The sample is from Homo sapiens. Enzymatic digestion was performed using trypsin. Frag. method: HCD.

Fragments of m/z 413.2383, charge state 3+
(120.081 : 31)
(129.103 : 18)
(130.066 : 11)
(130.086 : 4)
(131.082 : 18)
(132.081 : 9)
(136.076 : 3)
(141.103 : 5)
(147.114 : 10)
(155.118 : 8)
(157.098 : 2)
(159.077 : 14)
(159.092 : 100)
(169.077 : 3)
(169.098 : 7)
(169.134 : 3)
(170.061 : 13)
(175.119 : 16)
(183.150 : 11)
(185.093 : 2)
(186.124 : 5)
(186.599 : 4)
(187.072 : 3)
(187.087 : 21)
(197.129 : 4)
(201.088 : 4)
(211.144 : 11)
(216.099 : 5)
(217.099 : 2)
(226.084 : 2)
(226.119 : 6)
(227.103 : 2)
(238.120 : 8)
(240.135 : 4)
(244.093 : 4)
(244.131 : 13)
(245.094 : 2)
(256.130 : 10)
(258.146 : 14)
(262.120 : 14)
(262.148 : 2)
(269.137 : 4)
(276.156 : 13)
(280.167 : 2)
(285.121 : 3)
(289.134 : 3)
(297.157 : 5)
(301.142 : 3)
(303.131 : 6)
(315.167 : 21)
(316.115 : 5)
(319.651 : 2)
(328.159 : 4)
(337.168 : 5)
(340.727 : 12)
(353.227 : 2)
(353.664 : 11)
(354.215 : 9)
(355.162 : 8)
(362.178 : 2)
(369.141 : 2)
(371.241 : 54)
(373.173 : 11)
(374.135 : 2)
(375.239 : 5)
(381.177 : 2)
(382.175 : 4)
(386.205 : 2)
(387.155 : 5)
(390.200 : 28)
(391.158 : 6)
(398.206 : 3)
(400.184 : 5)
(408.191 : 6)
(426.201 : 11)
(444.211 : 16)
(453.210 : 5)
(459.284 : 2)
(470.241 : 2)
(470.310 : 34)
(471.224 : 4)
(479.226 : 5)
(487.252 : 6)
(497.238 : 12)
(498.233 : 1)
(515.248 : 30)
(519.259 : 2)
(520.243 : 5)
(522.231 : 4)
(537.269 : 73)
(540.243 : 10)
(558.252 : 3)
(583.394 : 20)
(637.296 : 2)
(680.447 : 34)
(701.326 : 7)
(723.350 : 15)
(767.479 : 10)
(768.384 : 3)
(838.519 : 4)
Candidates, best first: {"SAGSPASPLVPVR": "firm, 99%"}
Explained intensity: 30%
Backbone bonds with an ion: 10 of 12
Protein's organism: Homo sapiens
Precursor neutral mass: 1236.693 Da
Order taken from the database: S1-A2, P11-V12
Ions assigned: a2 131.082; b2 159.077; y1 175.119; y3++ 186.124; b3 216.099; int. SPA-H2O 238.120; int. SPA 256.130; b4-H2O 285.121; b4 303.131; y6++ 340.727; y3-NH3 354.215; y3 371.241; y7-H2O++ 375.239; b5-H2O 382.175; b5 400.184; b6-H2O 453.210; y9-H2O++ 459.284; y4 470.310; b6 471.224; b7-H2O 540.243; b7 558.252; y5 583.394; b8-H2O 637.296; y6 680.447; y7 767.479; b9 768.384; y8 838.519